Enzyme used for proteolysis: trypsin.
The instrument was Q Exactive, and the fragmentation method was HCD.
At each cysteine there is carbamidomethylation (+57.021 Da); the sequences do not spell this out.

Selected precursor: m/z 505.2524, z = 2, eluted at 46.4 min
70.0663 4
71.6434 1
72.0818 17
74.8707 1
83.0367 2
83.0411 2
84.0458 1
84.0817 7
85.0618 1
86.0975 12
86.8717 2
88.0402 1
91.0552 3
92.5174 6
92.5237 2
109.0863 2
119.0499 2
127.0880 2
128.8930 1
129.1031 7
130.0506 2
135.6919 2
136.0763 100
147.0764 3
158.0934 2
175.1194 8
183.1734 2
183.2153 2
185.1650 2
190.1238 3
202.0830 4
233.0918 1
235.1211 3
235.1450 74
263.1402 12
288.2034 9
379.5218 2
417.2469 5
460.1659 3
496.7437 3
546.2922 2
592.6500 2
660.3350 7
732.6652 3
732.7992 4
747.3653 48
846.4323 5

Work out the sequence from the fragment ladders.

Since the precursor at m/z 505.2524 has charge 2+, its neutral mass is 1008.490 Da.

y ladder, starting at 19.018 for water plus a proton, read from the C-terminus:
y1 175.1194: +156.1016 = R
y2 288.2034: +113.0840 = L/I
y3 417.2469: +129.0435 = E
y4 546.2922: +129.0453 = E
y5 660.3350: +114.0428 = N
y6 747.3653: +87.0303 = S
y7 846.4323: +99.0670 = V
Intact peptide (MH+) less the final y ion: 163.07 = Y

The assignment is YVSNEELR, and calculation gives its mass as 1008.488 Da. Note that the steps do not separate L from I.

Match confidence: very high, 99%
Fragment assignments: 175.12 = y1, 288.20 = y2, 417.25 = y3, 546.29 = y4, 660.34 = y5, 747.37 = y6, 846.43 = y7, 263.14 = b2, 158.09 = y1-NH3, 235.15 = a2, 496.74 = p-NH3(2+), 202.08 = internal SN, 460.17 = internal SNEE, 72.08 = V immonium, 84.05 = E-H2O immonium, 86.10 = L/I immonium, 136.08 = Y immonium